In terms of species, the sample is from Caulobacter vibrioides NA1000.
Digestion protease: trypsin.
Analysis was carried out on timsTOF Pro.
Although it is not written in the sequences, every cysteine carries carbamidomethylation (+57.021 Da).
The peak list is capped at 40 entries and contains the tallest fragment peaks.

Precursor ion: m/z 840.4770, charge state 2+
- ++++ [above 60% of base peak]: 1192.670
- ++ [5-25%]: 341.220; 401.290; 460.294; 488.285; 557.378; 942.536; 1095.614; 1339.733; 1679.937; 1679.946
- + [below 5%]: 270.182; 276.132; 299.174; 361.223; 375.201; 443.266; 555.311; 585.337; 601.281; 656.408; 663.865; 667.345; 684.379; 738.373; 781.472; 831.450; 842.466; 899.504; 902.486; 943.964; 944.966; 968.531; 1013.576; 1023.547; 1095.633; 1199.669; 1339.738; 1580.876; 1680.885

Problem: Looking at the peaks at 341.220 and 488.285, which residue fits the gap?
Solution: The match is phenylalanine (F): gap 147.065, residue mass 147.068.

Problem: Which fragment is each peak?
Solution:
656.408 → y6
842.466 → y8
899.504 → y9
1095.614 → y11
1192.670 → y12
1339.738 → y13
1580.876 → y16
270.182 → b3
341.220 → b4
488.285 → b5
585.337 → b6
781.472 → b8
460.294 → a5
1679.946 → prec
276.132 → internal GAF

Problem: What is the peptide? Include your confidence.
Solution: VLGAFPPVGGEPLSIAR (99%)